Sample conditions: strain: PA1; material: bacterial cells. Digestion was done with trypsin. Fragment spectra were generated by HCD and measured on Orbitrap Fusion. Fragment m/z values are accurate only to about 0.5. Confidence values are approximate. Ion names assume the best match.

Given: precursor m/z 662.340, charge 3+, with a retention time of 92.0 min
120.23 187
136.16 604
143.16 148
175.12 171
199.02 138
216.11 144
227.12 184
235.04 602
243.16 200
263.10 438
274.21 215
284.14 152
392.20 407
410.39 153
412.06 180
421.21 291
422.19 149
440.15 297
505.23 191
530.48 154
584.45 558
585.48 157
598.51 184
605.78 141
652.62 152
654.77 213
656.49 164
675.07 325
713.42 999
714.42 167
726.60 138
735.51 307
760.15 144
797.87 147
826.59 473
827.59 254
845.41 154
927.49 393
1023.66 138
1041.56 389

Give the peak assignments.
ion	m/z
y1 +R	175.12
y2 +V	274.21
y3 +F	421.21
y4 +Y	584.45
y5 +E	713.42
y6 +L	826.59
y7 +T	927.49
y8 +N	1041.56
y14^2+	797.87
b2 +VY	263.10
b3 +E	392.20
b4 +L	505.23
b8	845.41
a2	235.04
prec-H2O^3+	656.49
immonium F	120.23
immonium Y	136.16
y4 isotope	585.48
y5 isotope	714.42
y6 isotope	827.59

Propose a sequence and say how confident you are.
* VYELGGPEVNTLEYFVR [99%]

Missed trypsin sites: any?
No.

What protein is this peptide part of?
Complex I NDUFA9 subunit family protein (KEC54_07900, A0AAX3WLL1), residues 222 to 238 (other genes whose proteins hold it: 1).

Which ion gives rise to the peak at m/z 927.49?
m/z 927.49 = y7; the last 7 residues (TLEYFVR), charge 1+.